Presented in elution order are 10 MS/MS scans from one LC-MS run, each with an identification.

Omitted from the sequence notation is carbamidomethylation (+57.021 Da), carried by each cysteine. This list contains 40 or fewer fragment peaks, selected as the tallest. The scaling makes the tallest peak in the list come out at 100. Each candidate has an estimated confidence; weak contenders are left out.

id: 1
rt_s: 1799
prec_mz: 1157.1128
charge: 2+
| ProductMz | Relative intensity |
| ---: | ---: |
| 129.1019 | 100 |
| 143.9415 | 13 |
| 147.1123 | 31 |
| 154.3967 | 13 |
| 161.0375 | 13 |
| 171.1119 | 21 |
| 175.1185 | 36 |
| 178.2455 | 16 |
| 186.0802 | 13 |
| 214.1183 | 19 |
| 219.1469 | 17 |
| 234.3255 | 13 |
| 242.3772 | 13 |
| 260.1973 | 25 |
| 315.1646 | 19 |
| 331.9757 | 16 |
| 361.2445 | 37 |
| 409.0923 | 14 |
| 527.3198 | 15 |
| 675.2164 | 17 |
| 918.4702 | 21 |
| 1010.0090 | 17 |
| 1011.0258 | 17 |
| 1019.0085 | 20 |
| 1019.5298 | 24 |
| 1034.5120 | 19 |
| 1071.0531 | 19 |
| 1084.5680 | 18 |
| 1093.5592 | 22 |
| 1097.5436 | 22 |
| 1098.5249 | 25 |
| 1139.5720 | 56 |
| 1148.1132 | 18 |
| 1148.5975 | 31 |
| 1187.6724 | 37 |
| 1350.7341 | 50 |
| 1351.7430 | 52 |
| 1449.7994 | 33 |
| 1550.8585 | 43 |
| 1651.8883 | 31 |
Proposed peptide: FKGTNNTTVYGNRIEGTVTIK
How sure: 0.90
Explained intensity: 53%
Assignments:
ion	m/z
y1-H2O+	129.1019
y1+	147.1123
y2+	260.1973
y3+	361.2445
y19-NH3++	1011.0258
b19-NH3++	1019.0085
y19++	1019.5298
prec-H2O++	1148.1132
prec-NH3++	1148.5975
y11+	1187.6724
y12+	1350.7341
y12+ M+1	1351.7430
y13+	1449.7994
y14+	1550.8585
y15+	1651.8883

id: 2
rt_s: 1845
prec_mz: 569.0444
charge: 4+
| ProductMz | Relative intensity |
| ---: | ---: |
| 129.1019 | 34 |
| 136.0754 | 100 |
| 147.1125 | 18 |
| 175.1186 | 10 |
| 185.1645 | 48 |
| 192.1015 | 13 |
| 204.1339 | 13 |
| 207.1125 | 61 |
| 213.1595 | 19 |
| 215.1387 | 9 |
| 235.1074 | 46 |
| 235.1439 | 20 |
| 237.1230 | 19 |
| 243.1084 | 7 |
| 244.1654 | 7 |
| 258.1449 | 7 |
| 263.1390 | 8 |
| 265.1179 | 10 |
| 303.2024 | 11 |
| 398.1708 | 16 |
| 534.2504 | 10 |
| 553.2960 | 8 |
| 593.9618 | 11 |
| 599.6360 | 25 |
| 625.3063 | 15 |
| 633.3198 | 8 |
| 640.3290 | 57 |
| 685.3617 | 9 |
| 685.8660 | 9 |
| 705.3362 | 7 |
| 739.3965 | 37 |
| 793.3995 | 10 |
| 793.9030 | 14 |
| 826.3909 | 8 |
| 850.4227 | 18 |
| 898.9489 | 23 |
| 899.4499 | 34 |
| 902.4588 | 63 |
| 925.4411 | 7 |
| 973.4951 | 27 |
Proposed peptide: VIYTPNSECSVHRDIIIEK
How sure: 0.90
Explained intensity: 43%
Assignments:
ion	m/z
y1-H2O+	129.1019
Y immonium	136.0754
y1+	147.1125
a2+	185.1645
b2+	213.1595
y2-H2O+	258.1449
y15+++	599.6360
y16+++	633.3198
y11++	685.3617
y11++ M+1	685.8660
y13++	793.3995
y13++ M+1	793.9030
y14++	850.4227
y15++	898.9489
y15++ M+1	899.4499
Another precursor seems to contribute: YAYVSSYVGK, charge 2, m/z 568.79; its peaks: y2+ 204.1339, b2+ 235.1074, y3+ 303.2024, b3+ 398.1708, y5+ 553.2960, y6+ 640.3290, y7+ 739.3965, y8+ 902.4588, y9+ 973.4951

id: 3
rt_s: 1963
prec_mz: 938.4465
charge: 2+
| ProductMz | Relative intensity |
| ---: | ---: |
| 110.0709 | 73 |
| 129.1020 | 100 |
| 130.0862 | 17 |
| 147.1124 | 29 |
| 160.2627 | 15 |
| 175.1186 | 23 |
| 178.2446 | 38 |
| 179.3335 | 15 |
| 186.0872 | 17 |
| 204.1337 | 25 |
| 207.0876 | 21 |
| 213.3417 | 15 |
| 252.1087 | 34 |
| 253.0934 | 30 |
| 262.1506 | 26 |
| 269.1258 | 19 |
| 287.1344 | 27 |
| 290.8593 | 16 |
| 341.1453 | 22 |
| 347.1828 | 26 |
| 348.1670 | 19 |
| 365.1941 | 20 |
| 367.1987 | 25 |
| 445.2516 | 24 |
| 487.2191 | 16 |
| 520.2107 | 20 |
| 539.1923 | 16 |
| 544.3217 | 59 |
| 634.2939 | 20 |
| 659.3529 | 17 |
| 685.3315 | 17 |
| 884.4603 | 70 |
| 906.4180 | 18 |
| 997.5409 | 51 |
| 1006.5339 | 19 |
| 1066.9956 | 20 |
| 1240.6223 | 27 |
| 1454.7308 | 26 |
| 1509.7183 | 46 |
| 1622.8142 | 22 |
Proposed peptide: ANTAEVQEM(ox)VEKYYGK
How sure: 0.90
Explained intensity: 26%
Assignments:
ion	m/z
y1-H2O+	129.1020
y1-NH3+	130.0862
y1+	147.1124
b2+	186.0872
y2+	204.1337
b3-H2O+	269.1258
b3+	287.1344
b4-NH3+	341.1453
y3+	367.1987
b5+	487.2191
Another precursor seems to contribute: HNIGPDQDIPAGDVGVGGR, charge 2, m/z 937.46; its peaks: y1+ 175.1186, b2+ 252.1087, b3+ 365.1941, y5+ 445.2516, y6+ 544.3217, b6+ 634.2939, y10+ 884.4603, y11+ 997.5409, y13+ 1240.6223, y16+ 1509.7183, y17+ 1622.8142

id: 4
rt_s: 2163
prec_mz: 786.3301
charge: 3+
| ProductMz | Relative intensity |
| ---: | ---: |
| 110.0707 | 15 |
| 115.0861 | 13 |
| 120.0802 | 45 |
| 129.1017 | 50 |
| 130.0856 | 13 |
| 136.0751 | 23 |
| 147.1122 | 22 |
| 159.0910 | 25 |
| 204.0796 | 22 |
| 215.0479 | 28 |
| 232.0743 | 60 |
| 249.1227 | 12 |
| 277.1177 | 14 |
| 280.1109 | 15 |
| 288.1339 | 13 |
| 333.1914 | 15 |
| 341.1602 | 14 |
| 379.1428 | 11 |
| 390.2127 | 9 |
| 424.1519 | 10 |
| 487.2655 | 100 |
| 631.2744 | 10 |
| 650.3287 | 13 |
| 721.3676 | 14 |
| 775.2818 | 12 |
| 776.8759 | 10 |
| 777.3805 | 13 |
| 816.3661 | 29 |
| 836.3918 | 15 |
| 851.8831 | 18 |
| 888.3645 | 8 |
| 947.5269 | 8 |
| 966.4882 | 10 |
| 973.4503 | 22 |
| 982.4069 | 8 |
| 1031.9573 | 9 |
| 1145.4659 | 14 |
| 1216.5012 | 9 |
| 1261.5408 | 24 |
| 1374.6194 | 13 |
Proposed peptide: ACFEM(ox)AGAEICQHDAYPGWK
How sure: 0.99
Explained intensity: 78%
Assignments:
ion	m/z
H immonium	110.0707
F immonium	120.0802
y1-H2O+	129.1017
y1-NH3+	130.0856
Y immonium	136.0751
y1+	147.1122
W immonium	159.0910
a2+	204.0796
b2+	232.0743
int(FE-CO)	249.1227
int(FE)	277.1177
y2+	333.1914
int(PGW)	341.1602
b3+	379.1428
y3+	390.2127
int(FEM(ox))	424.1519
y4+	487.2655
y10++	631.2744
y5+	650.3287
y6+	721.3676
y14++	816.3661
y7+	836.3918
y15++	851.8831
y8+	973.4503
y10+	1261.5408
y11+	1374.6194

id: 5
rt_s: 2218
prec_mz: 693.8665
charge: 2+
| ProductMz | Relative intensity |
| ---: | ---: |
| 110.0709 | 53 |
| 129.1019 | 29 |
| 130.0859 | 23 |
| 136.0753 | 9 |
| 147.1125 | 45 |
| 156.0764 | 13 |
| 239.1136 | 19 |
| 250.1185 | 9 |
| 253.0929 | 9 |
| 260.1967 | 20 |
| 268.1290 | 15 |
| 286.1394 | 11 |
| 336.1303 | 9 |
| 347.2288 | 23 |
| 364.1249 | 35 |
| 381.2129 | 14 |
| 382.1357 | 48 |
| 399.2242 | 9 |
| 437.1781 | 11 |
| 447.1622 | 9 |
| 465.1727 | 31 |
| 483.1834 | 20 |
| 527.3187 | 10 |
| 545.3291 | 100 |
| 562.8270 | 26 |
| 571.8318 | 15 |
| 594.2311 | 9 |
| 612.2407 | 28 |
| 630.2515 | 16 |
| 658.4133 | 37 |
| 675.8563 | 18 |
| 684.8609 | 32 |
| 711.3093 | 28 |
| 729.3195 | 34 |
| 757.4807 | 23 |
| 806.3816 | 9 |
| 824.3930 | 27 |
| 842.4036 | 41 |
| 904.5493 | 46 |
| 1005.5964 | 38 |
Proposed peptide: EDHTFVLPTSIK
How sure: 0.99
Explained intensity: 89%
Assignments:
ion	m/z
H immonium	110.0709
y1-H2O+	129.1019
y1-NH3+	130.0859
y1+	147.1125
int(HT)	239.1136
int(DH)	253.0929
y2+	260.1967
int(PTS-H2O)	268.1290
int(PTS)	286.1394
y3+	347.2288
b3-H2O+	364.1249
b3+	382.1357
int(LPTS)	399.2242
b4-H2O+	465.1727
b4+	483.1834
y5-H2O+	527.3187
y5+	545.3291
y10-H2O++	562.8270
y10++	571.8318
b5-H2O+	612.2407
b5+	630.2515
y6+	658.4133
prec-H2O++	684.8609
b6-H2O+	711.3093
b6+	729.3195
y7+	757.4807
b7-H2O+	824.3930
b7+	842.4036
y8+	904.5493
y9+	1005.5964

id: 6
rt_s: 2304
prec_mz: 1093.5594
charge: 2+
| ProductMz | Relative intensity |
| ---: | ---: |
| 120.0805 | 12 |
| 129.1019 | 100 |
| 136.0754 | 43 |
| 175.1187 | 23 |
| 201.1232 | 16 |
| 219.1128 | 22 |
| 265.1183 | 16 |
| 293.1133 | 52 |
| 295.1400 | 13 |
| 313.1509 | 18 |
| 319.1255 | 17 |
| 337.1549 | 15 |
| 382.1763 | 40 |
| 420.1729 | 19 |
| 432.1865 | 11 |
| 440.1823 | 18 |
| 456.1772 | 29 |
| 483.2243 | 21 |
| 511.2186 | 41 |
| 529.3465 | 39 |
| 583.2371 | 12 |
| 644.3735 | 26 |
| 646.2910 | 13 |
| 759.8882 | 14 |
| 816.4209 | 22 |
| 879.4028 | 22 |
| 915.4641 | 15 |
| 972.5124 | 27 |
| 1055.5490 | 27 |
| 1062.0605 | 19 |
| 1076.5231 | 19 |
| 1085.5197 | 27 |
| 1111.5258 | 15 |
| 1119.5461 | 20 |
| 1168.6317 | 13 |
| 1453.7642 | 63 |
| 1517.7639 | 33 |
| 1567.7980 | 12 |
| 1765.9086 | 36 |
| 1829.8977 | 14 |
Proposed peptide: DIKPTNPSTIM(ox)GVGDDAAVLR
How sure: 0.90
Explained intensity: 40%
Protein match: Thiamine-monophosphate kinase (thiL, A0A2M8MAN1)
Residues: 18-38
Assignments:
ion	m/z
y1+	175.1187
a2+	201.1232
int(PTN-H2O)	295.1400
int(PTN)	313.1509
y5+	529.3465
y6+	644.3735
y8+	816.4209
y18++	915.4641
y10+	972.5124
y11-CH4SO+	1055.5490
y11+	1119.5461
y12-CH4SO+	1168.6317
y15-CH4SO+	1453.7642
y15+	1517.7639
y18-CH4SO+	1765.9086
y18+	1829.8977

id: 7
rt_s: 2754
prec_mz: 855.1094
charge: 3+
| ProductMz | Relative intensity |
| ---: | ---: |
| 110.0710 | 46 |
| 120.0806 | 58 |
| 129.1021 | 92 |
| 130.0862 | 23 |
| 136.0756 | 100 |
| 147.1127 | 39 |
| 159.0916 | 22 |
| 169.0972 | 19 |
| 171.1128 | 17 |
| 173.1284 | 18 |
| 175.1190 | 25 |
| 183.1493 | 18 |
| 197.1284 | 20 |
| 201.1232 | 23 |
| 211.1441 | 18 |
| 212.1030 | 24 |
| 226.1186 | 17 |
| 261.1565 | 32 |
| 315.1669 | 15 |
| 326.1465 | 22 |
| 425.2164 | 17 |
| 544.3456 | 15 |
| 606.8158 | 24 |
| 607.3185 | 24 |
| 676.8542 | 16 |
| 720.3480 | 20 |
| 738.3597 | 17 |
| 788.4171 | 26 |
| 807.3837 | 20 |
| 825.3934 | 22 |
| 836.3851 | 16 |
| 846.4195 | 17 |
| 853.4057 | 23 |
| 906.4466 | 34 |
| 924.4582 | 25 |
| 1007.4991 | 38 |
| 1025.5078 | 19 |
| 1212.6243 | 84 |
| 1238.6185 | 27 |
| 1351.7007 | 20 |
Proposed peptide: WVDHSISVTVNLPNNVDEALVNK
How sure: 0.90
Explained intensity: 72%
Assignments:
ion	m/z
H immonium	110.0710
y1-H2O+	129.1021
y1-NH3+	130.0862
y1+	147.1127
W immonium	159.0916
int(SI-CO)	173.1284
int(LP-CO)	183.1493
int(SI)	201.1232
int(LP)	211.1441
int(PN)	212.1030
y2+	261.1565
int(TVN)	315.1669
int(PNN)	326.1465
int(HSIS)	425.2164
y5+	544.3456
y11++	606.8158
y11++ M+1	607.3185
b6-H2O+	720.3480
b6+	738.3597
y7+	788.4171
b7-H2O+	807.3837
b7+	825.3934
b8-H2O+	906.4466
b8+	924.4582
b9-H2O+	1007.4991
b9+	1025.5078
y11+	1212.6243
b11+	1238.6185
b12+	1351.7007

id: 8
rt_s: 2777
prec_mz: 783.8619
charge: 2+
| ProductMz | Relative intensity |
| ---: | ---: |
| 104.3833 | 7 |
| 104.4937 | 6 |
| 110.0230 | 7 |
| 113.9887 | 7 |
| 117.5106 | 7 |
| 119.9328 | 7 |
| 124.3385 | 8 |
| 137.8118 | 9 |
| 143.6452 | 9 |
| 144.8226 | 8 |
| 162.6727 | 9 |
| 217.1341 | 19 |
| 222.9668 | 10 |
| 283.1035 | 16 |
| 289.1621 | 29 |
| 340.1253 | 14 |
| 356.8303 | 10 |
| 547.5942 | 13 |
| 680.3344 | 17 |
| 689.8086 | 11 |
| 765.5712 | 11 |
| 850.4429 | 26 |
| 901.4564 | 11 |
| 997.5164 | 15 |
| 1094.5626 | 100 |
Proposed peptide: EGNGDPFGLYLDGGR
How sure: 0.90
Explained intensity: 56%
Assignments:
ion	m/z
b3-H2O+	283.1035
y3+	289.1621
b4-H2O+	340.1253
y6+	680.3344
y8+	850.4429
y9+	997.5164
y10+	1094.5626

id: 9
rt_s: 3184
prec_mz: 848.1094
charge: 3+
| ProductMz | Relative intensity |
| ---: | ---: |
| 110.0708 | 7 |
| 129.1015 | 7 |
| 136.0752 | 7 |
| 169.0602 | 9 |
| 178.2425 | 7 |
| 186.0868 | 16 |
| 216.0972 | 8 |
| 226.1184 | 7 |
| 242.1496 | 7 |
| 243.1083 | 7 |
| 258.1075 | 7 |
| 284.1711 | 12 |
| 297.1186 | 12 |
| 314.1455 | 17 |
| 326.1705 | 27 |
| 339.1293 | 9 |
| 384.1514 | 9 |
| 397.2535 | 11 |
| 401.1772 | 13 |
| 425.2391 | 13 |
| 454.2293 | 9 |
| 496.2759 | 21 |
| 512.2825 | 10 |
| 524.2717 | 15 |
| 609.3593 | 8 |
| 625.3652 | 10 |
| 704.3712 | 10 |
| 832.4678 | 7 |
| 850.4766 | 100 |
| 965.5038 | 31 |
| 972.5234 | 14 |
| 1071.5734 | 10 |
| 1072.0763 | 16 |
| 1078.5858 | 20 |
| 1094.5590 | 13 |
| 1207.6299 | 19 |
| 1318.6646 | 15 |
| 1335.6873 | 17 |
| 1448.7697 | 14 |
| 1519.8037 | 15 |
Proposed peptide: ANQSPTPLDVALQEIDPQLDLHK
How sure: 0.99
Explained intensity: 94%
Protein match: Chromosomal replication initiator protein DnaA (dnaA, A0A2D3L869)
Residues: 112-134
Assignments:
ion	m/z
H immonium	110.0708
y1-H2O+	129.1015
b2-NH3+	169.0602
b2+	186.0868
int(QS)	216.0972
int(PQ)	226.1184
int(LQ)	242.1496
int(NQ)	243.1083
int(QE)	258.1075
y2+	284.1711
b3-NH3+	297.1186
b3+	314.1455
int(PLD)	326.1705
b4-NH3+	384.1514
y3+	397.2535
b4+	401.1772
int(PLDV)	425.2391
int(IDPQ)	454.2293
int(PLDVA)	496.2759
y4+	512.2825
int(PTPLD)	524.2717
int(PLDVAL)	609.3593
y5+	625.3652
int(PQLDLH)	704.3712
y7-H2O+	832.4678
y7+	850.4766
y8+	965.5038
y17++	972.5234
y19++	1071.5734
y19++ M+1	1072.0763
y9+	1078.5858
b12+	1207.6299
b13-NH3+	1318.6646
b13+	1335.6873
y12+	1448.7697
y13+	1519.8037

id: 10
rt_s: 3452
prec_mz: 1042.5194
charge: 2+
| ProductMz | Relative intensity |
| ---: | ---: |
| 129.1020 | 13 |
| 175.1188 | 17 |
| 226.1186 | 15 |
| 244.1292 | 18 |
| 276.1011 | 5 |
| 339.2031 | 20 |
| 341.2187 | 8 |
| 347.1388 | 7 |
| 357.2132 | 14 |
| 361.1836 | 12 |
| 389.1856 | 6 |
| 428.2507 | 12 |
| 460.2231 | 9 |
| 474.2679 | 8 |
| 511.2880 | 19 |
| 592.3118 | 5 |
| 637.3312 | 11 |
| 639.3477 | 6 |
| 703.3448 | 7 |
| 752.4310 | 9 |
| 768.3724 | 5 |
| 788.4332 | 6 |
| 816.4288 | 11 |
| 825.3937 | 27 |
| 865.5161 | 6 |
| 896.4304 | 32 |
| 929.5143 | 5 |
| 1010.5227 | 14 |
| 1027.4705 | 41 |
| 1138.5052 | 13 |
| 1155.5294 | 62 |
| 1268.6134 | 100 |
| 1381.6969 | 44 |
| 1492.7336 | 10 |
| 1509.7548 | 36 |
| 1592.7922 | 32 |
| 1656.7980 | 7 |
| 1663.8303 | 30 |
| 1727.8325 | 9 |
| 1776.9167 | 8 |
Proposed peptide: DKLAM(ox)QIIQMAGMYLGER
How sure: 0.99
Explained intensity: 96%
Assignments:
ion	m/z
y1+	175.1188
b2-H2O+	226.1186
b2+	244.1292
int(M(ox)Q)	276.1011
b3-H2O+	339.2031
int(AM(ox)Q)	347.1388
b3+	357.2132
y3+	361.1836
int(M(ox)QI)	389.1856
b4+	428.2507
int(LAM(ox)Q)	460.2231
y4+	474.2679
b5-CH4SO+	511.2880
y5+	637.3312
b6-CH4SO+	639.3477
b6+	703.3448
b7-CH4SO+	752.4310
y6+	768.3724
a7+	788.4332
b7+	816.4288
y7+	825.3937
b8-CH4SO+	865.5161
y8+	896.4304
b8+	929.5143
prec-CH4SO++	1010.5227
y9+	1027.4705
y10-NH3+	1138.5052
y10+	1155.5294
y11+	1268.6134
y12+	1381.6969
y13-NH3+	1492.7336
y13+	1509.7548
y14-CH4SO+	1592.7922
y14+	1656.7980
y15-CH4SO+	1663.8303
y15+	1727.8325
y16-CH4SO+	1776.9167

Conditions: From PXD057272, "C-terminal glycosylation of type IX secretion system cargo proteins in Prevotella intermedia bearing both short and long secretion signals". Taxon: Prevotella intermedia ATCC 25611 = DSM 20706. Conditions of this sample: strain: ATCC 25611; medium: brain-heart infusion and tryptic soy broth with hemin, vitamin K and cysteine; time: 24 h growth. Digestion protease: trypsin. Instrument of acquisition: Orbitrap Fusion Lumos.